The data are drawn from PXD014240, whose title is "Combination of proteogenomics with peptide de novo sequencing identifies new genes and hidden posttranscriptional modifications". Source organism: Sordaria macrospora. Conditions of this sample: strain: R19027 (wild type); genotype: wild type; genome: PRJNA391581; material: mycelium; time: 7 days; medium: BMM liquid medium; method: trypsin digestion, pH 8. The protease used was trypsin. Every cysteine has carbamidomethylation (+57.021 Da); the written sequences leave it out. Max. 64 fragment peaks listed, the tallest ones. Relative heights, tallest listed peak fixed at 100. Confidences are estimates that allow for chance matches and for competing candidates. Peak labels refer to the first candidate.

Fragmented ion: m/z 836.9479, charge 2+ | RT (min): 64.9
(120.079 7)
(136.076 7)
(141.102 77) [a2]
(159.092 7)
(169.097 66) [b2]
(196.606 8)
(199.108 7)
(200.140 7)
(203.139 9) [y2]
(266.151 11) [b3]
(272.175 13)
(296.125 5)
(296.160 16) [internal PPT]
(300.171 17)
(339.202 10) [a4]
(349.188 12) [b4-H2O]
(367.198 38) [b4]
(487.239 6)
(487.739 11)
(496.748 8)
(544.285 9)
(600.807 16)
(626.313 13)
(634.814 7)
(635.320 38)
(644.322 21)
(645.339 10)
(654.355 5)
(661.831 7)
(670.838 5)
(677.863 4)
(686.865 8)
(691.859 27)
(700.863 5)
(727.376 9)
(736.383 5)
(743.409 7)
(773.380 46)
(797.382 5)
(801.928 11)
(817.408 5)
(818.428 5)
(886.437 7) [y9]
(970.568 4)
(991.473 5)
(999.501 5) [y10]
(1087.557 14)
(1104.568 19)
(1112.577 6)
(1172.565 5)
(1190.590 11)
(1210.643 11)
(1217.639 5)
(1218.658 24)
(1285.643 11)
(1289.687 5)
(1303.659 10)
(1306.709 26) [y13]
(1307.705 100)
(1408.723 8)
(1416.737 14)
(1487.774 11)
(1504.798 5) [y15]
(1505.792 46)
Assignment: APPTPPILSGHDSSIIA
How sure: favoured